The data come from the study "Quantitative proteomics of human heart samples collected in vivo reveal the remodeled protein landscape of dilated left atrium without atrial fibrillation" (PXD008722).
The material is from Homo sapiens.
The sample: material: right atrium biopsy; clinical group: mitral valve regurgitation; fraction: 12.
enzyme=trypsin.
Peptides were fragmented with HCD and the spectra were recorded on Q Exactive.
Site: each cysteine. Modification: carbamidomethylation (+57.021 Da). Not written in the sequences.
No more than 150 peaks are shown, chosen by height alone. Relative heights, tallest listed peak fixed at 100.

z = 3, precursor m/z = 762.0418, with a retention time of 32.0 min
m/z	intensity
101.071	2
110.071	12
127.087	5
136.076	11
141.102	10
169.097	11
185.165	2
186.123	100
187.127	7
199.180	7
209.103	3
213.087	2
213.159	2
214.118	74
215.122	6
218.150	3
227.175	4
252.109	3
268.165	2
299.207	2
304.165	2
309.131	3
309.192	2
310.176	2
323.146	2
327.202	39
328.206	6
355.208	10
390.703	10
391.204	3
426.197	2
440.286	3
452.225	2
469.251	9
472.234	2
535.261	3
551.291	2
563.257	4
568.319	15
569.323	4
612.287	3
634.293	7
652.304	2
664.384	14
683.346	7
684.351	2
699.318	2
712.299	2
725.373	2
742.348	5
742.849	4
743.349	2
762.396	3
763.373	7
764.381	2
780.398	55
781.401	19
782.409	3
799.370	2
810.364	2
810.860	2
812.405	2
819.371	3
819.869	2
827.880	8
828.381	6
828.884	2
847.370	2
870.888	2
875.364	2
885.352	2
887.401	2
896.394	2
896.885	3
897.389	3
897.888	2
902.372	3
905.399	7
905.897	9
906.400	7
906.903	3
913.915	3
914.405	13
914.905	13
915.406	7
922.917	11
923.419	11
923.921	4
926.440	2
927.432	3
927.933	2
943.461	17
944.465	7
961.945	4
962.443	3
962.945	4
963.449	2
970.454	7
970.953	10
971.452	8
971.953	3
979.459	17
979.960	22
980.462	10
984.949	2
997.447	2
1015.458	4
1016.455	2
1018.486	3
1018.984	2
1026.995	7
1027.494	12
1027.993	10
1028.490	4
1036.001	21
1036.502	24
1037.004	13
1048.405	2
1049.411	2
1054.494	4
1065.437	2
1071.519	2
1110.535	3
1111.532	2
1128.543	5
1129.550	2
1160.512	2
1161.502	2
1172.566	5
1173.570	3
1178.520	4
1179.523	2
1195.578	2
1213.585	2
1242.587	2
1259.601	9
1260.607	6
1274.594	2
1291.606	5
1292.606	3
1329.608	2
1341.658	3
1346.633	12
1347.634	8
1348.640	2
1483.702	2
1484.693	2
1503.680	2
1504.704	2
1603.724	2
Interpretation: NVIIW(kyn)GNHSSTQYPDVNHAK
Confidence in the match: fairly confident, 90%
Molecular formula: C100H150N30O32; Error: +0.1 ppm; Intensity explained: 80%; Cleavages seen: 17 of 19; Protein: Malate dehydrogenase, cytoplasmic (MDH1, P40925); Taxon: Homo sapiens; Precursor neutral mass: 2283.104 Da; Residues whose order the peaks leave open: N1-V2, A19-K20
Identified fragments: y2 (218.150), y3 (355.208), y4 (469.251), y5 (568.319), y6 (683.346), y7 (780.398), y7^2+ (390.703), y8 (943.461), y8^2+ (472.234), y9 (1071.519), y10 (1172.566), y11 (1259.601), y12 (1346.633), y13 (1483.702), y13^2+ (742.348), y14^2+ (799.370), y15^2+ (827.880), y16^2+ (922.917), y17^2+ (979.459), y18^2+ (1036.001), b2 (214.118), b3 (327.202), b4 (440.286), b11 (1213.585), b12 (1341.658), b13 (1504.704), y4-NH3 (452.225), y5-NH3 (551.291), y8-NH3 (926.440), y9-NH3 (1054.494), y12-NH3 (1329.608), y15-NH3^2+ (819.371), y16-H2O^2+ (913.915), y16-NH3^2+ (914.405), y17-H2O^2+ (970.454), y17-NH3^2+ (970.953), y18-H2O^2+ (1026.995), y18-NH3^2+ (1027.494), b3-H2O (309.192), b3-NH3 (310.176), b11-H2O (1195.578), a2 (186.123), a3 (299.207), int(VI-CO) (185.165), int(II-CO) (199.180), int(HA) (209.103), int(PD) (213.087), int(VI) (213.159), int(II) (227.175), int(NH) (252.109), int(IW(kyn)) (304.165), int(GNH) (309.131), int(NHA) (323.146), int(PDVN) (426.197), int(PDVNH) (563.257), int(PDVNHA) (634.293), imm. Q (101.071), imm. H (110.071), imm. Y (136.076), a2 13C (187.127), b2 13C (215.122), b3 13C (328.206), y7^2+ 13C (391.204), y5 13C (569.323), y6 13C (684.351), y13^2+ 13C (742.849), y13^2+ 13C2 (743.349), y7 13C (781.401), y7 13C2 (782.409), y15-NH3^2+ 13C (819.869), y15^2+ 13C (828.381), y15^2+ 13C2 (828.884), y16-NH3^2+ 13C (914.905), y16-NH3^2+ 13C2 (915.406), y16^2+ 13C (923.419), y16^2+ 13C2 (923.921), y8 13C (944.465), y17-NH3^2+ 13C (971.452), y17-NH3^2+ 13C2 (971.953), y17^2+ 13C (979.960), y17^2+ 13C2 (980.462), y18-NH3^2+ 13C (1027.993), y18-NH3^2+ 13C2 (1028.490), y18^2+ 13C (1036.502), y18^2+ 13C2 (1037.004), y10 13C (1173.570), y11 13C (1260.607), y12 13C (1347.634), y12 13C2 (1348.640), y13 13C (1484.693)